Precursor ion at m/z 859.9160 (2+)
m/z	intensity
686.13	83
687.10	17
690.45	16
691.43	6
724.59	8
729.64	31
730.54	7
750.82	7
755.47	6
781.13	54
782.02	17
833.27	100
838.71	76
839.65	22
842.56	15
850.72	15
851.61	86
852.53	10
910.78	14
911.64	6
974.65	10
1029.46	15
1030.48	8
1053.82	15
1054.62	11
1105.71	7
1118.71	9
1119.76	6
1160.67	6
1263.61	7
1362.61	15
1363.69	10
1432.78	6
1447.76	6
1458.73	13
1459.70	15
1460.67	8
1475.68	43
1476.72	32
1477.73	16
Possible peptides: {"(carb)-EALNSC(cam)NKREIEGR": 0.35}
Observed mass: 1717.817 Da
Peak assignments: 1362.61 (y11) | 1475.68 (y12) | 1458.73 (y12-NH3) | 690.45 (a6) | 1459.70 (a12) | 850.72 (p-H2O^2) | 1363.69 (y11 iso1) | 1476.72 (y12 iso1)

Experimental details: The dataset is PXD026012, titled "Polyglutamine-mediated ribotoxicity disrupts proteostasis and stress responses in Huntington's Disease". Organisms in this study: Homo sapiens and Mus musculus. Sample conditions: method: CID, ion trap MS/MS peak list (MaxQuant). The protease used was trypsin. Fragment masses are of low resolution, good to about 0.5 m/z.